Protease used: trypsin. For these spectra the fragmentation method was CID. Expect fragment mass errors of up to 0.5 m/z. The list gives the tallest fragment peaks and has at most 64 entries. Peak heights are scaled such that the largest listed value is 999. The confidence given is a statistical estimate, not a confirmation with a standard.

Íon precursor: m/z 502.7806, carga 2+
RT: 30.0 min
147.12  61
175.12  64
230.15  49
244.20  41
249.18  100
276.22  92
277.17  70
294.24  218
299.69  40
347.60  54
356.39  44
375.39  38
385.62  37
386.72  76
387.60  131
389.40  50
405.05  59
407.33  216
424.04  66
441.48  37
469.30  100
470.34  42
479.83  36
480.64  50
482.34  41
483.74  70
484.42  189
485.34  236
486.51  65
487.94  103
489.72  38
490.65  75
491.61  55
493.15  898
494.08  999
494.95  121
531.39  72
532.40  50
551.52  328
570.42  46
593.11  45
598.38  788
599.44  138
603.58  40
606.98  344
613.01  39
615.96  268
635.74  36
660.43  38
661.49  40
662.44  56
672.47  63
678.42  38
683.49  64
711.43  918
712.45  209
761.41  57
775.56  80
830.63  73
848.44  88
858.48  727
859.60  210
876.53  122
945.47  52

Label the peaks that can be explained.
y1 at 147.12, b2 at 244.20, y2-H2O at 276.22, y2 at 294.24, y3-H2O at 389.40, y3 at 407.33, b4 at 469.30, b4 M+1 at 470.34, p-H2O++ at 494.08, b5 at 598.38, b5 M+1 at 599.44, b6 at 711.43, b6 M+1 at 712.45, y6 at 761.41, y7 at 848.44, b7 at 858.48, b7 M+1 at 859.60

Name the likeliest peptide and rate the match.
RSPQELFK
Confidence: 0.99

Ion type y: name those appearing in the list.
y1, y2, y3, y6 and y7.

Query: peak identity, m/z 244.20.
At m/z 244.20 the ion is b2, which denotes the first 2 residues (RS), charge 1+.

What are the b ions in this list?
b2, b4, b5, b6 and b7.